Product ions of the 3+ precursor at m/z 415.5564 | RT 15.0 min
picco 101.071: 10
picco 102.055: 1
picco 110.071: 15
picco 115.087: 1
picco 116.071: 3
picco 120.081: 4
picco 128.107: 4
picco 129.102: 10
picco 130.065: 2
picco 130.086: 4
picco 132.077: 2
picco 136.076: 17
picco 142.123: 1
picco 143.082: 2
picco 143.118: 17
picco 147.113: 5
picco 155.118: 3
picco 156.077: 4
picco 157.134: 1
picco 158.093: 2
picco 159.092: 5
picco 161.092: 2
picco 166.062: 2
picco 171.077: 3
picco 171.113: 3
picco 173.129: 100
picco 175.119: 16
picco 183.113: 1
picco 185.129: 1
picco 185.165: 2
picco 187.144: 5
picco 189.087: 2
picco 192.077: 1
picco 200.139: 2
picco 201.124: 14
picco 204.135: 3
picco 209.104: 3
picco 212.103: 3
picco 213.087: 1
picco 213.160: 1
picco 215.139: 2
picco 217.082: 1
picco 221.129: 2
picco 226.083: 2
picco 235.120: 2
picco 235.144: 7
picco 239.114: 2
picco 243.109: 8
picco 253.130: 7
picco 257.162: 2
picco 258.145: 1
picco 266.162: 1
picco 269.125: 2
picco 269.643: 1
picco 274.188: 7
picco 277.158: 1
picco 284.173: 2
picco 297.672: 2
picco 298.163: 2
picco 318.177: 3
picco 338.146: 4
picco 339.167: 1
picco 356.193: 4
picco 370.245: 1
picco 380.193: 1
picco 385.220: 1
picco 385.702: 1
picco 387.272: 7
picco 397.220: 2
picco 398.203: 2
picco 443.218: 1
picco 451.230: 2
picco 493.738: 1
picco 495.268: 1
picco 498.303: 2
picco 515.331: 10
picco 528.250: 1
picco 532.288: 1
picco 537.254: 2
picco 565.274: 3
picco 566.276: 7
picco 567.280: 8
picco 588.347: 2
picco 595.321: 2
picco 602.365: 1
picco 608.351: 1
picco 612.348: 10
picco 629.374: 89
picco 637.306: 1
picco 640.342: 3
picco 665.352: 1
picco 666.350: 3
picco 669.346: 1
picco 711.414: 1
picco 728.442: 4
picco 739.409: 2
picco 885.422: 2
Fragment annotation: 102.055: imm E | 110.071: imm H | 156.077: y1+ | 159.092: imm W | 209.104: b2+ | 235.120: y2-H2O+ | 253.130: y2+ | 338.146: b3+ | 451.230: b4+ | 495.268: y4+ | 608.351: y5+ | 637.306: b5+
Suggested sequence: AHELWLNKPH, 80%

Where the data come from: Proteins were digested with trypsin. Method used for fragmentation: HCD.